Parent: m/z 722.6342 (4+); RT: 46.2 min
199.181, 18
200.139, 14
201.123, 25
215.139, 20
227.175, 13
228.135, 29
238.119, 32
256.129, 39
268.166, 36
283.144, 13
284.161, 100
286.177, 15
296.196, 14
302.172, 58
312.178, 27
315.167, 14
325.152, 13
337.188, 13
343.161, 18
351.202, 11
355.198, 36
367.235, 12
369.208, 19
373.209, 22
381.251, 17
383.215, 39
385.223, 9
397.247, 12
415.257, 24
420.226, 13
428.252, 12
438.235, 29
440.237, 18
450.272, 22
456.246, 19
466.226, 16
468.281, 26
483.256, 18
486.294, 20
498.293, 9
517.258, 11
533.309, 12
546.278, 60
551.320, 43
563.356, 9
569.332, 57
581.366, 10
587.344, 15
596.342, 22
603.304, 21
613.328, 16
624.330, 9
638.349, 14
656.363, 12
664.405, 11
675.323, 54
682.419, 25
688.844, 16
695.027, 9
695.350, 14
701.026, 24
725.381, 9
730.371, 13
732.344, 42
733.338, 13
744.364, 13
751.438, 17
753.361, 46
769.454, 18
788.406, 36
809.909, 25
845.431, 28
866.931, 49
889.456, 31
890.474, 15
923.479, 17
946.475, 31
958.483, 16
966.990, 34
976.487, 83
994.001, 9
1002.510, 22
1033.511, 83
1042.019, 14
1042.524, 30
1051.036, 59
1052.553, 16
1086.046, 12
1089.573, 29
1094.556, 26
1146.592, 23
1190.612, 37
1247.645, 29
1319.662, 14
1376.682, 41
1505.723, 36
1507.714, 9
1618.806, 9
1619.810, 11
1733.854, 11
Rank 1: TSIIATISPASLNLEETLSTLE[+57.0215]YAHR - uncertain or TSIIATISPASLNLEETLSTLEYAH[+57.0215]R - outside chance
These differ only in where the modification sits.
Precursor neutral mass: 2886.508 Da
Identified fragments, assuming the first: II-CO internal at 199.181, LN-CO internal at 200.139, SI internal at 201.123, TI internal at 215.139, II internal at 227.175, LN internal at 228.135, SPA-H2O internal at 238.119, SPA internal at 256.129, IAT-H2O internal at 268.166, b3-H2O at 284.161, IAT internal at 286.177, b3 at 302.172, y2 at 312.178, SLN internal at 315.167, SPAS internal at 343.161, ATIS internal at 373.209, y3 at 383.215, b4-H2O at 397.247, b4 at 415.257, SLNL internal at 428.252, b5-H2O at 468.281, PASLN internal at 483.256, b5 at 486.294, y8(2+) at 517.258, y4 at 546.278, b6-H2O at 569.332, b6 at 587.344, PASLNL internal at 596.342, y10(2+) at 624.330, b7-H2O at 682.419, y11(2+) at 688.844, y18(3+) at 701.026, y5 at 732.344, y12-H2O(2+) at 744.364, y12(2+) at 753.361, b8-H2O at 769.454, y13(2+) at 809.909, y6 at 845.431, y14(2+) at 866.931, y15(2+) at 923.479, y7 at 946.475, y16-NH3(2+) at 958.483, y16(2+) at 966.990, y17-NH3(2+) at 994.001, y17(2+) at 1002.510, y8 at 1033.511, y18-H2O(2+) at 1042.019, y18-NH3(2+) at 1042.524, y18(2+) at 1051.036, y19-NH3(2+) at 1086.046, y19(2+) at 1094.556, y9 at 1146.592, y10 at 1247.645, y11 at 1376.682, y12 at 1505.723, y13 at 1618.806, y13 isotope at 1619.810

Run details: The sample was prepared from Homo sapiens. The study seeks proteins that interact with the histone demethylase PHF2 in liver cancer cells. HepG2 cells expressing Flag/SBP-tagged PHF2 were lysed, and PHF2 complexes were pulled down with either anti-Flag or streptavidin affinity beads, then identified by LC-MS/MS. The sample: strain: HepG2; material: cells; genotype: overexpression of Flag/SBP-tagged PHF2; extract: anti-Flag affinity pull-down; treatment: bait: Flag/SBP-PHF2. Protease: trypsin. The instrument was Q Exactive, and the fragmentation method was HCD.